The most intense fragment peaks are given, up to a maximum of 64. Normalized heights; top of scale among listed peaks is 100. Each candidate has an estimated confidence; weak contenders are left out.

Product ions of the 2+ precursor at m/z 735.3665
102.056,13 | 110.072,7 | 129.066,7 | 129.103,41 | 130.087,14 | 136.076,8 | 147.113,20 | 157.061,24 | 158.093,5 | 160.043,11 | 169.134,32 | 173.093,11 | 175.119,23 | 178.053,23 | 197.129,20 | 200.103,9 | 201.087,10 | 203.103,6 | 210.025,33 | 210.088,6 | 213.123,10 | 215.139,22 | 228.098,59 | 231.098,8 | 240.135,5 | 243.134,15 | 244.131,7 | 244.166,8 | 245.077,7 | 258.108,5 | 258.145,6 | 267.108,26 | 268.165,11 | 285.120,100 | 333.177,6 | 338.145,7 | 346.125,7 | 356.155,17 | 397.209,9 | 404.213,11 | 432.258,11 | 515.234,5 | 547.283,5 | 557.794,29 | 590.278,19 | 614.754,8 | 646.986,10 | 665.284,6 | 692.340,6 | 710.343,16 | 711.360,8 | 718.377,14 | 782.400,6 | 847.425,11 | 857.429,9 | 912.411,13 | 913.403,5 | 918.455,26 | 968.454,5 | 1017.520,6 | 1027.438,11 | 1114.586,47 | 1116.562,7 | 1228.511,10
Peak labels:
m/z 147.113: y1
m/z 333.177: y3
m/z 404.213: y4
m/z 590.278: y6
m/z 718.377: y7
m/z 847.425: y8
m/z 918.455: y9
m/z 1017.520: y10
m/z 1114.586: y11
m/z 557.794: y11^2
m/z 157.061: b1
m/z 228.098: b2
m/z 285.120: b3
m/z 356.155: b4
m/z 129.103: y1-H2O
m/z 130.087: y1-NH3
m/z 258.145: y2-H2O
m/z 210.088: b2-H2O
m/z 267.108: b3-H2O
m/z 338.145: b4-H2O
m/z 129.066: a1
m/z 200.103: a2
m/z 169.134: int(PV-CO)
m/z 173.093: int(AE-CO)
m/z 197.129: int(PV)
m/z 201.087: int(AE)
m/z 258.108: int(GEA)
m/z 268.165: int(APV)
m/z 397.209: int(PVAE)
m/z 102.056: imm E
ID: [Formyl]-QAGAPVAEKGEAGEK (prob. 90%)
Elemental formula: C61H100N18O24
Calculated monoisotopic mass: 1468.7158 Da
Mass error: +1.8 ppm
Cleavages seen: 12 of 14
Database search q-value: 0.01
Precursor neutral mass: 1468.718 Da

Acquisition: Organism(s): Mycolicibacterium smegmatis MC2 155. The peptides come from proteins digested with trypsin. These spectra were measured on Q Exactive.